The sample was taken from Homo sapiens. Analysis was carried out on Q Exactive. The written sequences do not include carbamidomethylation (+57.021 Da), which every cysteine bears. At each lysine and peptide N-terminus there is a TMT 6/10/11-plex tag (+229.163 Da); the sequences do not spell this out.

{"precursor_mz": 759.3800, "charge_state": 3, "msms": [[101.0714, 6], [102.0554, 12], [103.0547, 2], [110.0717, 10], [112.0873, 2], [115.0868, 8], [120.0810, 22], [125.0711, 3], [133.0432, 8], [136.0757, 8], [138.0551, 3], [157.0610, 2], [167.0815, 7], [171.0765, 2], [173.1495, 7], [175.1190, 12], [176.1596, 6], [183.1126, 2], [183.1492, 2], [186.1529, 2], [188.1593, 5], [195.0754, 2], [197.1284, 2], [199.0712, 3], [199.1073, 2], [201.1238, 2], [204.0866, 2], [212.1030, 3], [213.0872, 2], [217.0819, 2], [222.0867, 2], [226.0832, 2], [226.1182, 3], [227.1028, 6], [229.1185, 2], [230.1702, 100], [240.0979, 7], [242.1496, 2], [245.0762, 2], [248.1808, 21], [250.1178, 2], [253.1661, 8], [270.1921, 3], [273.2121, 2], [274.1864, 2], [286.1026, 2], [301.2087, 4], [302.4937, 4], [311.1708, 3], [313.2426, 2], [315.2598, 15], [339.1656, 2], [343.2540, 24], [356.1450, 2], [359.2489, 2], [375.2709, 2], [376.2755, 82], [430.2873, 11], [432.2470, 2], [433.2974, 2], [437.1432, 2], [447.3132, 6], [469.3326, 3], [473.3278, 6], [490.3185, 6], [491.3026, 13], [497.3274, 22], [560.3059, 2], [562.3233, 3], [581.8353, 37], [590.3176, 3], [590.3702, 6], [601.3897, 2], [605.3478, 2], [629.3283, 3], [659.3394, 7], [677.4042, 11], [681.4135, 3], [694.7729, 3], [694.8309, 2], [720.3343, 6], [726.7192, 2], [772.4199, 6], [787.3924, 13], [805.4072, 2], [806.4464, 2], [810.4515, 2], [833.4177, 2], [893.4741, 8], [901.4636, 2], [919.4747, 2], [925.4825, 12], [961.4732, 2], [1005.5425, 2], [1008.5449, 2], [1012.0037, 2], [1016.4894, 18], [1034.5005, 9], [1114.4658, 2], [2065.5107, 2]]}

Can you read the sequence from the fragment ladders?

Charge 3+ and m/z 759.3800 put the neutral mass of the precursor at 2275.118 Da.

From the C-terminus, the y series, with water plus one proton (19.018) as its origin:
y1 376.2755: +357.2577 = K(+229.16)
y2 491.3026: +115.0271 = D
y3 590.3702: +99.0676 = V
y4 677.4042: +87.0340 = S
y5 806.4464: +129.0422 = E
y6 893.4741: +87.0277 = S
Subtracting the last y ion from MH+: 1382.65 = an unresolved gap

With a proton (1.007) as the starting point, the b ladder from the N-terminus reads:
b1 343.2540: +342.2467 = L/I with the terminal +229.16
b2 430.2873: +87.0333 = S
b3 590.3176: +160.0303 = C(+57.02)
b ion 1114.4658: +524.1482 = an unresolved gap

Given the precursor mass, the b ion at 1114.4658 and the y ion at 893.4741 break bonds that are 269.19 apart: a mass that would fit L/I + R

Together the steps give LSC[524.1482 Da][269.19 Da]SESVDK, with each open stretch written as its mass. L stands for leucine or isoleucine, which have the same mass.

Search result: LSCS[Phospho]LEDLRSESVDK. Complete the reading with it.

S[Phospho]LED accounts for the 524.1482 gap (calc. 524.152).
LR accounts for the 269.19 gap (calc. 269.185).
Peptide mass: 2275.117 Da (calculated).

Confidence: 99%
Interpreted peaks: 376.2755 -> y1 | 491.3026 -> y2 | 590.3702 -> y3 | 677.4042 -> y4 | 806.4464 -> y5 | 893.4741 -> y6 | 581.8353 -> y8++ | 343.2540 -> b1 | 430.2873 -> b2 | 590.3176 -> b3 | 1114.4658 -> b7 | 359.2489 -> y1-NH3 | 659.3394 -> b4-H3PO4 | 772.4199 -> b5-H3PO4 | 901.4636 -> b6-H3PO4 | 1016.4894 -> b7-H3PO4 | 315.2598 -> a1 | 562.3233 -> a3 | 726.7192 -> parent-H3PO4+++ | 102.0554 -> imm. E | 112.0873 -> imm. R-NH3 | 133.0432 -> imm. C(cam) | 230.1702 -> whole tag